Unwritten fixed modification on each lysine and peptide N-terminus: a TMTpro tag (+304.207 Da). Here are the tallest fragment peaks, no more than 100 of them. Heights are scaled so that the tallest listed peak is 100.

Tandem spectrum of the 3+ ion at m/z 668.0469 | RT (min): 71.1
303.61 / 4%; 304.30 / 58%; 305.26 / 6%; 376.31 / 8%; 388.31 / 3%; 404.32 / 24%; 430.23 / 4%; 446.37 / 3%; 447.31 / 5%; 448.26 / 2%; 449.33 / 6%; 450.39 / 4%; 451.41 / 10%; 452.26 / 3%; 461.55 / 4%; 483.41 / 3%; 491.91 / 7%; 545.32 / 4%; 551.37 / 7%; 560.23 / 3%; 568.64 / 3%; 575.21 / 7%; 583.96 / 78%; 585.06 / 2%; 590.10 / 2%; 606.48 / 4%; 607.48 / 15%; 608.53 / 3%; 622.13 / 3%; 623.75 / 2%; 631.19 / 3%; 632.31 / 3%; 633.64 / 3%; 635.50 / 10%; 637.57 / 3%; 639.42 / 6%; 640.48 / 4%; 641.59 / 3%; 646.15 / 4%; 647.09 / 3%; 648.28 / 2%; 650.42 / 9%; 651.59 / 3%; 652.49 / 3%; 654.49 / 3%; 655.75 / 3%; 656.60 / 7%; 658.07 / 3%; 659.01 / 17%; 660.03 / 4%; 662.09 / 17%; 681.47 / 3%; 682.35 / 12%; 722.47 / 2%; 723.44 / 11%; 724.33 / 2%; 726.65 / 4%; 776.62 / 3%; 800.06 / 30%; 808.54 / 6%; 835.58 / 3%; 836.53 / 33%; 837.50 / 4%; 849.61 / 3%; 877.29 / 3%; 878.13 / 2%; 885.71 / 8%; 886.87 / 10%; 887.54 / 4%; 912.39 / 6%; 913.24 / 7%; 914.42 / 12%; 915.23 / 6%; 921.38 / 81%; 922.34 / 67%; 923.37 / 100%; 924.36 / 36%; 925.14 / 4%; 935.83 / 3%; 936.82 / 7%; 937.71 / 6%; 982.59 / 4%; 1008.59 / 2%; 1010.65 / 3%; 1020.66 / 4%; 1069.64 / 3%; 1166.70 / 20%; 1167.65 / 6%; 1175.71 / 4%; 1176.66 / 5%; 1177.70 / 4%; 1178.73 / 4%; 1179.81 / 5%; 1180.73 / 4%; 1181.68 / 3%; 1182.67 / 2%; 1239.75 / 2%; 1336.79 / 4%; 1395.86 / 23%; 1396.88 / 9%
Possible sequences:
1. VFDGIPSPYDKR, 0.99
PTMs: only the fixed ones
Calculated mass: 2001.1181 Da
Precursor mass error: +0.4 ppm
Explained intensity: 39%
Bonds covered: 11 of 11
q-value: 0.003
Organism: Drosophila melanogaster
Residues whose order the peaks leave open: none
Peaks accounted for: y(2) (607.48), y(2)++ (304.30), y(3) (722.47), y(4) (885.71), y(5) (982.59), y(6) (1069.64), y(7) (1166.70), y(7)++ (583.96), y(9) (1336.79), y(11)++ (800.06), b(1) (404.32), b(2) (551.37), b(4) (723.44), b(5) (836.53), b(7) (1020.66), b(10) (1395.86), b(11)++ (914.42), a(1) (376.31), prec-H2O+++ (662.09), y(2) isotope (608.53), b(4) isotope (724.33), b(5) isotope (837.50), y(7) isotope (1167.65), b(10) isotope (1396.88)

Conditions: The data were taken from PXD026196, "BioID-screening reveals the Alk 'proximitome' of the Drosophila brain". This sample is of Drosophila melanogaster origin. Experimental condition: material: larval brain; extract: streptavidin pull-down of biotinylated proteins. Protease: trypsin. Precursors were fragmented using CID; instrument: Orbitrap Fusion Lumos. MS2 resolution: low (0.5 m/z tolerance).